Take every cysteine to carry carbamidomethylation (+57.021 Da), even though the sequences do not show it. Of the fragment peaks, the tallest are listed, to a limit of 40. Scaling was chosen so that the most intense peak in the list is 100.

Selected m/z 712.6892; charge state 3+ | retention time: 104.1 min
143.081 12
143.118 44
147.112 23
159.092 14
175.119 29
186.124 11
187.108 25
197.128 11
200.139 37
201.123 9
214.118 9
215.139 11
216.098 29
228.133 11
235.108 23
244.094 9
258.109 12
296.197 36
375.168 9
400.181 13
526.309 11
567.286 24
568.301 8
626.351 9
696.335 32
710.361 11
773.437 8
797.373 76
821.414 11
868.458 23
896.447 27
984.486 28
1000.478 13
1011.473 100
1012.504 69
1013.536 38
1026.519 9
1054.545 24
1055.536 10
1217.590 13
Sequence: IGDQVLTNQGVDVTEQYTR
Match probability: 0.90
Other candidates: none
PTMs: none
Formula: C90H146N26O34
Precursor error: -1.7 ppm
Intensity explained: 39%
Bond coverage: 8 of 18
From protein: Uncharacterized protein (Q6URI4)
Residues: 55-73
Taxon: Bdellovibrio bacteriovorus
Neutral mass: 2135.046 Da
Order not shown by the fragments: I1-L6, T7-G10, Q16-T18
Matched peaks:
143.081 12 n/a
143.118 44 a2
147.112 23 n/a
159.092 14 n/a
175.119 29 y1
186.124 11 n/a
187.108 25 n/a
197.128 11 n/a
200.139 37 n/a
201.123 9 n/a
214.118 9 n/a
215.139 11 n/a
216.098 29 n/a
228.133 11 n/a
235.108 23 n/a
244.094 9 n/a
258.109 12 n/a
296.197 36 n/a
375.168 9 n/a
400.181 13 internal GDQV
526.309 11 n/a
567.286 24 y4
568.301 8 n/a
626.351 9 b6
696.335 32 y5
710.361 11 n/a
773.437 8 n/a
797.373 76 y6
821.414 11 n/a
868.458 23 n/a
896.447 27 y7
984.486 28 n/a
1000.478 13 n/a
1011.473 100 y8
1012.504 69 n/a
1013.536 38 n/a
1026.519 9 b10
1054.545 24 n/a
1055.536 10 n/a
1217.590 13 n/a

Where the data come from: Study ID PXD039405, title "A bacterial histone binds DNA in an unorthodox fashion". Conditions of this sample: organism: Bdellovibrio bacteriovorus; material: cells; extract: whole cell extract; method: Q Exactive, HCD, 120 min gradient. Proteolysis: trypsin. Note that fragmentation was by HCD.